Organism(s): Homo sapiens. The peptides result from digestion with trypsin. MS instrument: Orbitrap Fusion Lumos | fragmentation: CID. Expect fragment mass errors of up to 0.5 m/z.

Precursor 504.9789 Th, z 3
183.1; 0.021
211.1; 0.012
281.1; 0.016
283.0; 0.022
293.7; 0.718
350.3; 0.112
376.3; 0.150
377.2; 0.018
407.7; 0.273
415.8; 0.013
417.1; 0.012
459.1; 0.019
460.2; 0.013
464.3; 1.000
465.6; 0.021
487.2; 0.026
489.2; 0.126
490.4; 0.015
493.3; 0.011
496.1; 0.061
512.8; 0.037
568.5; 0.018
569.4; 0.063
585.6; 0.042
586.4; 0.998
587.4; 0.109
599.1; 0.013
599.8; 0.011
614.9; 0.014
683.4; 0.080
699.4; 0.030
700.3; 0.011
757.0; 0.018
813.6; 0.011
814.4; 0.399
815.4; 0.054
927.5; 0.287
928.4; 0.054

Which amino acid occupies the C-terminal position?
K, that is, lysine.

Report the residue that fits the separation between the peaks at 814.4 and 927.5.
Subtraction gives 113.1, which matches the residue mass of leucine or isoleucine (L/I) (113.1).

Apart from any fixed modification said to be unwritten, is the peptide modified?
Yes, it is modified: a TMT 6/10/11-plex tag on the N-terminus and a TMT 6/10/11-plex tag on K10.

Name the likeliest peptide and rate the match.
[TMT6plex]-GEVPAMLPLK[TMT6plex] 90%

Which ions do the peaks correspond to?
376.3: y1 +K[TMT6plex], 489.2: y2 +L, 586.4: y3 +P, 293.7: y3++, 699.4: y4 +L, 350.3: y4++, 683.4: b5, 814.4: b6 +M, 407.7: b6++, 927.5: b7 +L, 464.3: b7++, 512.8: b8++ +P, 487.2: a3, 377.2: y1 iso1, 490.4: y2 iso1, 587.4: y3 iso1, 700.3: y4 iso1, 815.4: b6 iso1, 928.4: b7 iso1